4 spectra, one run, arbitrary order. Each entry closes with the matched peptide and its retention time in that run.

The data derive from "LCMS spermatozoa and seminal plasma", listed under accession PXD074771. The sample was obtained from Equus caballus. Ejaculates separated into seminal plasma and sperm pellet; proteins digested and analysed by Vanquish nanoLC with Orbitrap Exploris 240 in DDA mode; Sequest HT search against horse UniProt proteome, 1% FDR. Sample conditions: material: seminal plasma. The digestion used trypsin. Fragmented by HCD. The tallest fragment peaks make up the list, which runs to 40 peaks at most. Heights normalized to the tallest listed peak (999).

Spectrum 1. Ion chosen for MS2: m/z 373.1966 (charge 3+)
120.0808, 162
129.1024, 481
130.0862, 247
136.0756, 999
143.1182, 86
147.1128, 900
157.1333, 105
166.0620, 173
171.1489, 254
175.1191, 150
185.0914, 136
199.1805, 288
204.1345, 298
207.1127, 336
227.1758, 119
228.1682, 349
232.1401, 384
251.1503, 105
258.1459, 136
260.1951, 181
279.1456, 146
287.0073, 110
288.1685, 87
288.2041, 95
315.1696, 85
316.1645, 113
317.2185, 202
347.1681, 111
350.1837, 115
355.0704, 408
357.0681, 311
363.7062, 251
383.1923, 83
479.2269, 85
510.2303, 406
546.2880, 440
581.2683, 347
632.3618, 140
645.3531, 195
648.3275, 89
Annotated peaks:
  129.1024 y1-H2O+
  130.0862 y1-NH3+
  147.1128 y1+
  166.0620 b1+
  251.1503 a2+
  258.1459 y2-NH3+
  279.1456 b2+
  350.1837 b3+
  479.2269 b4+
Putative peptide: (fo)-HLAELNHQK, highly likely
Recorded at 15.2 min

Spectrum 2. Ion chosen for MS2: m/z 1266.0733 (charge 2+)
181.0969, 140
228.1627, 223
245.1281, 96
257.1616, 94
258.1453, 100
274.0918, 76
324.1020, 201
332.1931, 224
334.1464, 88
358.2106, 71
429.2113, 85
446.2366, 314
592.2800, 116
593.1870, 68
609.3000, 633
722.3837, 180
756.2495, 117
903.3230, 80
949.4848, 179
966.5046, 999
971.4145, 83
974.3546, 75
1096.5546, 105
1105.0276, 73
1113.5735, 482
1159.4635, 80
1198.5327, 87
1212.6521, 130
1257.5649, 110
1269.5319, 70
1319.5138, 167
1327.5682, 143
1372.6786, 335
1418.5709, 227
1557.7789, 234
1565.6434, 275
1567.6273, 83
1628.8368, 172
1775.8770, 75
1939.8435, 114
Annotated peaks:
  245.1281 FP internal
  257.1616 y2-H2O+
  258.1453 y2-NH3+
  324.1020 b2+
  332.1931 y3+
  358.2106 PFI internal
  429.2113 y4-NH3+
  446.2366 y4+
  592.2800 y5-NH3+
  609.3000 y5+
  722.3837 y6+
  756.2495 b6+
  903.3230 b7+
  949.4848 y8-NH3+
  966.5046 y8+
  974.3546 b8+
  1096.5546 y9-NH3+
  1113.5735 y9+
  1159.4635 b9+
  1212.6521 y10+
  1257.5649 precursor-NH3++
  1319.5138 b10+
  1372.6786 y11+
  1418.5709 b11+
  1557.7789 y12+
  1565.6434 b12+
  1628.8368 y13+
  1775.8770 y14+
Putative peptide: YC(cam)TDTDFAK(cam)C(cam)VFPFIYNGQK, highly likely
Recorded at 42.8 min

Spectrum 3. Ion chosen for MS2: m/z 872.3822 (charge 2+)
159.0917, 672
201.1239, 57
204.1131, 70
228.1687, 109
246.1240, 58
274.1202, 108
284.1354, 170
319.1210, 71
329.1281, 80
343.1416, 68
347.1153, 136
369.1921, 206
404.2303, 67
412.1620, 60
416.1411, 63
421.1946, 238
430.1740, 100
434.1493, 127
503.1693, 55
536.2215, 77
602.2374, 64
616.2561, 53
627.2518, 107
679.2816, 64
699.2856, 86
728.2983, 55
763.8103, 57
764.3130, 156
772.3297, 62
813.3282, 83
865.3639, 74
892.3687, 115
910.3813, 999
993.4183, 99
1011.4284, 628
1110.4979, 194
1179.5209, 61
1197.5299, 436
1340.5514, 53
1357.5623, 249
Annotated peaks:
  159.0917 imm(W)
  201.1239 b2+
  246.1240 SW-CO internal
  274.1202 SW internal
  284.1354 y3+
  319.1210 WC(cam)-CO internal
  347.1153 WC(cam) internal
  369.1921 b3-H2O+
  416.1411 SWC(cam)-H2O internal
  421.1946 y4+
  434.1493 SWC(cam) internal
  536.2215 y5+
  616.2561 b5-H2O+
  627.2518 PNYDH internal
  679.2816 y12++
  699.2856 y6+
  763.8103 y13-NH3++
  764.3130 PNYDHH internal
  772.3297 y13++
  813.3282 y7+
  892.3687 y8-H2O+
  910.3813 y8+
  993.4183 y9-H2O+
  1011.4284 y9+
  1110.4979 y10+
  1179.5209 y11-H2O+
  1197.5299 y11+
  1357.5623 y12+
Putative peptide: ISWC(cam)SVTPNYDHHGA, almost certain
Recorded at 30.1 min

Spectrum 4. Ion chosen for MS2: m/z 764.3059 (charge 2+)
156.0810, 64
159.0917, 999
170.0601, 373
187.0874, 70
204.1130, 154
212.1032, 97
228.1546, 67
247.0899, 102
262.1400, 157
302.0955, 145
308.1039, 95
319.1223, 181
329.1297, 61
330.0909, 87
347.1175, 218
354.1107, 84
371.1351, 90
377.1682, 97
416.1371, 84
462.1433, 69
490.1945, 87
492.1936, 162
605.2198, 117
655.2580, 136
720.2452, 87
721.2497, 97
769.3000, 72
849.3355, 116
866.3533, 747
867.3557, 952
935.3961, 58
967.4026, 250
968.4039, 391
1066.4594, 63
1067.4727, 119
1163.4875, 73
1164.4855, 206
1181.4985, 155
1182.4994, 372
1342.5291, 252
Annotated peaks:
  159.0917 imm(W)
  212.1032 PN internal
  262.1400 y2+
  319.1223 a2+
  347.1175 b2+
  377.1682 y3+
  462.1433 b3+
  490.1945 PNYD internal
  492.1936 y4+
  605.2198 PNYDD internal
  655.2580 y5+
  720.2452 PNYDDD internal
  769.3000 y6+
  866.3533 y7+
  967.4026 y8+
  1163.4875 y10-H2O+
  1181.4985 y10+
Putative peptide: WC(cam)S(fo)VTPNYDDDK, highly likely
Recorded at 29.4 min